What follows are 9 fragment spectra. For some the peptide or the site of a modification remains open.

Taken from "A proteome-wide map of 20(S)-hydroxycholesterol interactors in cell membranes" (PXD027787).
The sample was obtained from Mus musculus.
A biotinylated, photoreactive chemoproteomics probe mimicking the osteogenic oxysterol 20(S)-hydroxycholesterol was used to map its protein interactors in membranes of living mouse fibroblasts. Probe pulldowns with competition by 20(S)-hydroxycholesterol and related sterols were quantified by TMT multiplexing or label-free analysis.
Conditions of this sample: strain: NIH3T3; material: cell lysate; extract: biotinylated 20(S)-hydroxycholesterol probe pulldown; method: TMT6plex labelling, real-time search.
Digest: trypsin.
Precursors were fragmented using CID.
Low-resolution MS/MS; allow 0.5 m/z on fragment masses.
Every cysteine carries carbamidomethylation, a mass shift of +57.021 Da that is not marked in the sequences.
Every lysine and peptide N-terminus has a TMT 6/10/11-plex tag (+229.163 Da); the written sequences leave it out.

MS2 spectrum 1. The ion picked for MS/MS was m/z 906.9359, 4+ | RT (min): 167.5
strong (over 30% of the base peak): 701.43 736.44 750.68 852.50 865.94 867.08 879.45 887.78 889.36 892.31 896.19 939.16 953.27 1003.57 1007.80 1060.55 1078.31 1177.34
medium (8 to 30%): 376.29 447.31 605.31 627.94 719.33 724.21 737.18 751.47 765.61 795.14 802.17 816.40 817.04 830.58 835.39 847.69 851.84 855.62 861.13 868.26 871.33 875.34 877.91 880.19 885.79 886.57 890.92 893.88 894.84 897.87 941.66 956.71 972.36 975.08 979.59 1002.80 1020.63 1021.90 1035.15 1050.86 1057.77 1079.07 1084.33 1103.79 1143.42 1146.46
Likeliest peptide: NNPEYSSFFGVMGASSAMVFSAM(ox)GAAYGTAK
Estimated confidence: 45%
Alternative assignments: NNPEYSSFFGVMGASSAM(ox)VFSAMGAAYGTAK (10%)
The site of the modification is ambiguous.
Assigned peaks under the best match: y1+ +K (376.29); y2+ +A (447.31); y4+ +GT (605.31); y15++ (861.13); b16++ (953.27); b19++ +AMV (1103.79); b20++ +F (1177.34); b17-H2O++ (979.59)

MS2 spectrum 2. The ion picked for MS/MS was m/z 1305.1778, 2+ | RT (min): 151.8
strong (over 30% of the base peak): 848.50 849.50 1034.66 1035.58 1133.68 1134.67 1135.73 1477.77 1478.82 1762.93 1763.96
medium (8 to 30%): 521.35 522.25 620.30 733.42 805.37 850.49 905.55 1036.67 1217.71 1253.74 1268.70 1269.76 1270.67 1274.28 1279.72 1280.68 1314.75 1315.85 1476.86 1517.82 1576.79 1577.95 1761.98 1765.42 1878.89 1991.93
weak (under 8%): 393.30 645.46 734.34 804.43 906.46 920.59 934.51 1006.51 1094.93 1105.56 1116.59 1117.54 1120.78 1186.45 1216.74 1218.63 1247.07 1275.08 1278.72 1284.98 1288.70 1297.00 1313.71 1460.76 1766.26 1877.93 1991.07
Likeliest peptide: YQVLDGEVYPPSVEQASVLMR
Estimated confidence: 99%
Modifications: only the fixed ones; Bonds covered: 12 of 20; Source protein: Prostaglandin G/H synthase 1 (Ptgs1, P22437); Residues: 256-276
Assigned peaks: y7+ (804.43); y11+ (1216.74); y12+ +P (1313.71); y13+ +Y (1476.86); y16+ +GEV (1761.98); b1+ +Y (393.30); b2+ +Q (521.35); b3+ +V (620.30); b4+ +L (733.42); b5+ +D (848.50); b6+ +G (905.55); b7+ +E (1034.66); b8+ +V (1133.68); b12+ (1577.95); b8-NH3+ (1116.59); b9-H2O+ (1278.72); b9-NH3+ (1279.72); a7+ (1006.51); a8+ (1105.56); a9+ (1268.70); b4+ M+1 (734.34); b6+ M+1 (906.46)

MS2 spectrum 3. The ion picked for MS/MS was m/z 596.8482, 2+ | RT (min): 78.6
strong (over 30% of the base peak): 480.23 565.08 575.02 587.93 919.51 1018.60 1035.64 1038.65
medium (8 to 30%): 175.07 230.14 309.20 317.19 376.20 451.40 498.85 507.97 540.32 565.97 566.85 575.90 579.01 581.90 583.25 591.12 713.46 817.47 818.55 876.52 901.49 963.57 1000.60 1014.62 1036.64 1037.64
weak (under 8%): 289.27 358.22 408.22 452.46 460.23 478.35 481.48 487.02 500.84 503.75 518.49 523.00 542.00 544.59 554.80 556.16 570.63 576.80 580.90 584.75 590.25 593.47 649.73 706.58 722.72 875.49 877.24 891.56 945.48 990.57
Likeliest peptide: SYLPQTVR
Estimated confidence: 99%
Modifications: only the fixed ones; Bonds covered: 6 of 7; Source protein: Interleukin-6 receptor subunit beta (Il6st, Q00560); Residues: 903-910
Assigned peaks: y1+ +R (175.07); y6+ (713.46); y7+ +Y (876.52); b1+ +S (317.19); b2+ +Y (480.23); b3+ +L (593.47); b5+ +PQ (818.55); b6+ +T (919.51); b7+ +V (1018.60); y3-NH3+ (358.22); y5-NH3+ (583.25); b6-H2O+ (901.49); b7-H2O+ (1000.60); a1+ (289.27); a6+ (891.56); a7+ (990.57); prec-H2O++ (587.93)

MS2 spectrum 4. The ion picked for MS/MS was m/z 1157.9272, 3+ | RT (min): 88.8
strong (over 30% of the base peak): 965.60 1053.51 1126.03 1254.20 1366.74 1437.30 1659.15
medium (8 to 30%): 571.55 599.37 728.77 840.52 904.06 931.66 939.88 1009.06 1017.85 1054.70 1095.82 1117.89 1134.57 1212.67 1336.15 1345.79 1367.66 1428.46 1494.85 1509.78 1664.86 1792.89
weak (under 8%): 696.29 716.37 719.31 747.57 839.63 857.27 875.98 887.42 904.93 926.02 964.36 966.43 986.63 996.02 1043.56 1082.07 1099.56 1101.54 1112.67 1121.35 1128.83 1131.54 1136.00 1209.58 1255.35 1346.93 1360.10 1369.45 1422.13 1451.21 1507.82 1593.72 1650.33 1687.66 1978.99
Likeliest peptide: GPSGAPGPDGNKGEAGAVGAPGSAGASGPGGLPGER
Estimated confidence: 99%
Modifications: only the fixed ones; Bonds covered: 19 of 35; Source protein: Collagen alpha-2(I) chain (Col1a2, Q01149); Residues: 616-651
Assigned peaks: y5+ (571.55); y9+ (839.63); y13+ (1126.03); y14+ +S (1212.67); y16+ +PG (1366.74); y18+ +GA (1494.85); y20+ +AV (1664.86); y22+ +AG (1792.89); y24+ +GE (1978.99); y27++ +GNK (1254.20); y29++ +PD (1360.10); y31++ +PG (1437.30); b5+ (599.37); b6+ +P (696.29); b9+ +GPD (965.60); b12++ +GNK (747.57); b14++ +GE (840.52); b15++ +A (875.98); b17++ +GA (939.88); b19++ +VG (1017.85); b20++ +A (1053.51); b24++ (1209.58); b28++ (1345.79); b31++ +PGG (1451.21); b32++ +L (1507.82); y31-H2O++ (1428.46); b19-H2O++ (1009.06); b9+ M+1 (966.43); y16+ M+1 (1367.66)

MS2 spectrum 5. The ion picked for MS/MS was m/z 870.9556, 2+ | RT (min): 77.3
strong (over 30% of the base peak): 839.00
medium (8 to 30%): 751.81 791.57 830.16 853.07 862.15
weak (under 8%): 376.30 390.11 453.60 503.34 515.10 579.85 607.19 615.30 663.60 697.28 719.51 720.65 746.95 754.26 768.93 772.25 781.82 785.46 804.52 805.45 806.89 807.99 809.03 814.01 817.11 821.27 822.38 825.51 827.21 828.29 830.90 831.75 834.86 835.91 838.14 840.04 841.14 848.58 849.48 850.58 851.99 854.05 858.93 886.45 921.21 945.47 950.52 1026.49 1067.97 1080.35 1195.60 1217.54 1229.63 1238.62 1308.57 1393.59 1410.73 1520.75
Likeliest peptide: CIM(ox)GQDGTSLGK
Estimated confidence: 90%
Modifications: oxidation on M3; Bonds covered: 5 of 11
Assigned peaks: y1+ +K (376.30); y6+ (791.57); y10+ (1238.62); b2+ +CI (503.34); b6+ (950.52); b9+ +GTS (1195.60); b10+ +L (1308.57); prec-H2O++ (862.15)

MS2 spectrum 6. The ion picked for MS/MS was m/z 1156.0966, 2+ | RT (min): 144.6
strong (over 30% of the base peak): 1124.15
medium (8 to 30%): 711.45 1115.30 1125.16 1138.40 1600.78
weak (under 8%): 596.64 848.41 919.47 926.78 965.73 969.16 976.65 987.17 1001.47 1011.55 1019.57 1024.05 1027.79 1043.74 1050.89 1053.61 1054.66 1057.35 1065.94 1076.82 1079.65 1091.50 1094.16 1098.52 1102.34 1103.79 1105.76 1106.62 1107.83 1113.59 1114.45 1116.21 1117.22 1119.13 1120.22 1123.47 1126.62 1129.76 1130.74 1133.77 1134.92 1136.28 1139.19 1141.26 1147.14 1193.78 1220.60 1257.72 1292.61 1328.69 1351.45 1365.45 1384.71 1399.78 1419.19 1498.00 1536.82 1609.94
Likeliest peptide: LGPVDMLVNCAGTSM(ox)SGK
Estimated confidence: 90%
Modifications: oxidation on M15; Bonds covered: 4 of 17; Source protein: 3-ketodihydrosphingosine reductase (Kdsr, Q6GV12); Residues: 112-129
Assigned peaks: y10+ (1257.72); y13+ +MLV (1600.78); b5+ (711.45); b8+ +MLV (1054.66); b10+ +NC (1328.69); b11+ +A (1399.78); y9-NH3+ (1126.62); prec-H2O++ (1147.14)

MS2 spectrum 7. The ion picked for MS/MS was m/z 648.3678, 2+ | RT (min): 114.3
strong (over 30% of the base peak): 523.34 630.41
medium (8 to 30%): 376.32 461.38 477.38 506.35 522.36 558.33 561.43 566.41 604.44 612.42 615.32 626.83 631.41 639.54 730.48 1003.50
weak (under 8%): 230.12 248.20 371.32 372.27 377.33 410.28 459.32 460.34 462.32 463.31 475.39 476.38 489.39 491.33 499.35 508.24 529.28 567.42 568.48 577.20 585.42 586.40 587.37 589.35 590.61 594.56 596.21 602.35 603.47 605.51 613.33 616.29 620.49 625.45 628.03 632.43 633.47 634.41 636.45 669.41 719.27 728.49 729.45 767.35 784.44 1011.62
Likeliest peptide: M(ox)ISEVDK
Estimated confidence: 90%
Modifications: oxidation on M1; Bonds covered: 3 of 6; Source protein: Centrin-1 (Cetn1, P41209); Residues: 72-78
Assigned peaks: y1+ +K (376.32); y2+ +D (491.33); y4+ +EV (719.27); b3+ +M(ox)IS (577.20); prec-H2O++ (639.54)

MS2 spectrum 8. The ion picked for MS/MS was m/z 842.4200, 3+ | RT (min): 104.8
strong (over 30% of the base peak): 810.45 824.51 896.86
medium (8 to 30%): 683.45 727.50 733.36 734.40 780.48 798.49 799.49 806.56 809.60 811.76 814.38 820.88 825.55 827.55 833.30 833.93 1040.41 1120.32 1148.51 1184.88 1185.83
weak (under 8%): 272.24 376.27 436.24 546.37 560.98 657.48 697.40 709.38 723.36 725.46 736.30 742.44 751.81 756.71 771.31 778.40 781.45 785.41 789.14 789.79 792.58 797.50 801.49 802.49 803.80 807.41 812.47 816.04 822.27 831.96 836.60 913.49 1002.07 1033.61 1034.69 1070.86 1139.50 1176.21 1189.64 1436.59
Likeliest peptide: GPCLAGQYLSEGNCKPCR
Estimated confidence: 90%
Modifications: only the fixed ones; Bonds covered: 7 of 17; Source protein: Tumor necrosis factor receptor superfamily member 10B (Tnfrsf10b, Q9QZM4); Residues: 72-89
Assigned peaks: y7++ (560.98); y10++ +LSE (725.46); b4+ (657.48); b6+ +AG (785.41); b7+ +Q (913.49); b9+ +YL (1189.64); b17++ (1176.21); y17++ or y7+ (1120.32); prec-H2O+++ (836.60)

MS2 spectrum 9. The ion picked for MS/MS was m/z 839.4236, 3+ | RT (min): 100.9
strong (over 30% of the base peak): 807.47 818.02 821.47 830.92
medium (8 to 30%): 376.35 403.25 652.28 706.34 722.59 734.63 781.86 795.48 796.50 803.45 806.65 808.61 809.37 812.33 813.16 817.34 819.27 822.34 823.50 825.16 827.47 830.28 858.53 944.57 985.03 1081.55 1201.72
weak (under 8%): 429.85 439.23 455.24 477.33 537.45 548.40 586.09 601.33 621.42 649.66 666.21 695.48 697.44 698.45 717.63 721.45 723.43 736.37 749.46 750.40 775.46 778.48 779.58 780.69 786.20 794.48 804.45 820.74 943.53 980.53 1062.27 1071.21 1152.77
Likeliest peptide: QSCGGLQLQNEDVYM(ox)ATK
Estimated confidence: 90%
Modifications: oxidation on M15; Bonds covered: 6 of 17; Source protein: Mitochondrial 10-formyltetrahydrofolate dehydrogenase (Aldh1l2, Q8K009); Residues: 387-404
Assigned peaks: y1+ +K (376.35); y2+ +T (477.33); y3+ +A (548.40); y4+ +M(ox) (695.48); y5+ +Y (858.53); y5++ (429.85); y10++ (722.59); b13++ (830.28); b15++ +YM(ox) (985.03); b7-NH3+ (943.53); b9+ or y8+ (1201.72)